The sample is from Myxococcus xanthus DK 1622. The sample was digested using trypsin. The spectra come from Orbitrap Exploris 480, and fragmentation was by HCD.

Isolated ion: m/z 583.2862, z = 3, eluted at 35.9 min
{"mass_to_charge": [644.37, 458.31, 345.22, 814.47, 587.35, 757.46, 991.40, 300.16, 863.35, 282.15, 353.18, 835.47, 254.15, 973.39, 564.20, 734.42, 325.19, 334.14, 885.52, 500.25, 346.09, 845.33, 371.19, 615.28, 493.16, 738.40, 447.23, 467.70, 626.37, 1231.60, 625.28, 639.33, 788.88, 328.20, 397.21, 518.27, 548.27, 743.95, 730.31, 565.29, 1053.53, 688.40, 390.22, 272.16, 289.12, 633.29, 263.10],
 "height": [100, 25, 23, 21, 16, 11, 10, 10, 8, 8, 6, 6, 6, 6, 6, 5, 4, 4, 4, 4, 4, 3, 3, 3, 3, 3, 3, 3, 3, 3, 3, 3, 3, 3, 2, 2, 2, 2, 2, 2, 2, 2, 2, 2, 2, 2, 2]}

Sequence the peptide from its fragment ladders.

Precursor: m/z 583.2862; charge: 3+; neutral mass: 1746.837 Da.

y ladder (C-terminus first), start = water + proton (19.018):
y(n) 345.22: +326.20 = a gap (residues unknown)
y(n) 458.31: +113.09 = L/I
y(n) 587.35: +129.04 = E
y(n) 644.37: +57.02 = G
y(n) 757.46: +113.09 = L/I
y(n) 814.47: +57.01 = G
y(n) 885.52: +71.05 = A
Last y ion to MH+: 862.32 = a gap (residues unknown)

Take a proton (1.007) as the start and read the b series from the N-terminus:
b(n) 300.16: +299.15 = possibly L/I + W (order not shown)
b(n) 371.19: +71.03 = A
b(n) 518.27: +147.08 = F
b(n) 633.29: +115.02 = D
b(n) 863.35: +230.06 = possibly D + D
b(n) 991.40: +128.05 = possibly Q, or A + G (order not shown)

From these steps alone: <gap 299.15>AFD<gap 230.06>AGLGEL<gap 326.20>. Read L as L or I.

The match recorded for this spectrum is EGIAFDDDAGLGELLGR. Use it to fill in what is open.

EGI accounts for the 299.15 gap (calc. 299.148).
DD accounts for the 230.06 gap (calc. 230.054).
LGR accounts for the 326.20 gap (calc. 326.207).
Its calculated mass is 1746.842 Da, and the precursor gives 1746.837.

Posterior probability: 0.99
Explained peaks: y6+ 644.37; y4+ 458.31; y3+ 345.22; y8+ 814.47; y5+ 587.35; y7+ 757.46; b10+ 991.40; b3+ 300.16; b8+ 863.35; b3-H2O+ 282.15; b4-H2O+ 353.18; b10-H2O+ 973.39; int. AFD 334.14; y9+ 885.52; b5-H2O+ 500.25; int. DDD 346.09; b8-H2O+ 845.33; b4+ 371.19; b6-H2O+ 615.28; int. FDDD 493.16; int. IAFD 447.23; y6-H2O+ 626.37; y3-NH3+ 328.20; b5+ 518.27; b7-H2O+ 730.31; a3+ 272.16; b6+ 633.29; int. FD 263.10